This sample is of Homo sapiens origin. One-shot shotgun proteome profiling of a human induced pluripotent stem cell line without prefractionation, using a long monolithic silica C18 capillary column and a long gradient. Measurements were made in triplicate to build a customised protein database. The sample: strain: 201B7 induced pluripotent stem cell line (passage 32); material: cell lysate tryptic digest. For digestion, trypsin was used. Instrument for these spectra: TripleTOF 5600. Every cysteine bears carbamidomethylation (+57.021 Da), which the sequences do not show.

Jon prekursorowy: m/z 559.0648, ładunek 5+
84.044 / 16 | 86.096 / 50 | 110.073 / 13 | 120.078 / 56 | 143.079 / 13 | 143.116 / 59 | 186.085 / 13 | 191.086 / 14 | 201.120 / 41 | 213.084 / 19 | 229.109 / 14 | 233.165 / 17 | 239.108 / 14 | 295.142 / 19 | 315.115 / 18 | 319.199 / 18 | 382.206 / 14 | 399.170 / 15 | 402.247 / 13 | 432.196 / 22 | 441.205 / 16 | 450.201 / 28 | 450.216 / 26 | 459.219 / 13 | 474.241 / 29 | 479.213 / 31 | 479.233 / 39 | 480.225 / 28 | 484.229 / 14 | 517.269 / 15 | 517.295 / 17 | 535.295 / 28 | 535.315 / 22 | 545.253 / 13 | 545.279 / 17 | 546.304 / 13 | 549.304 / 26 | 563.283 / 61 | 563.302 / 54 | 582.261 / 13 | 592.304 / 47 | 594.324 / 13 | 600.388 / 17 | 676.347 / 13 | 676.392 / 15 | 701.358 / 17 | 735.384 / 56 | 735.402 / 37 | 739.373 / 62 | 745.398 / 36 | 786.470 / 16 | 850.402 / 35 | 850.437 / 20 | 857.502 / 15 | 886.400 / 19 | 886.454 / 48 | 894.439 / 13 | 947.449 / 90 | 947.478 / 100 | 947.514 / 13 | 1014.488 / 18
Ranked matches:
  HTGPGILSMANAGPNTNGSQFFICTAK | 90%
Chemical formula: C120H187N35O38S2
Theoretical neutral mass: 2790.3218 Da
Error: -12.2 ppm
Explained intensity: 46%
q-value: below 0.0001
Protein: Peptidyl-prolyl cis-trans isomerase A (PPIA, P62937)
Species: Homo sapiens
Fragment annotation: y3 (319.199), y4 (479.233), y5 (592.304), y6 (739.373), y7 (886.454), y8 (1014.488), b5 (450.216), b6 (563.302), b8(2+) (382.206), b9 (894.439), y2-NH3 (201.120), b5-H2O (432.196), b6-H2O (545.279), b8-H2O (745.398), b10-H2O (947.478), b10-H2O(2+) (474.241), a6 (535.295), internal FF (295.142), imm. Q-NH3 (84.044), imm. L/I (86.096), imm. H (110.073), imm. F (120.078)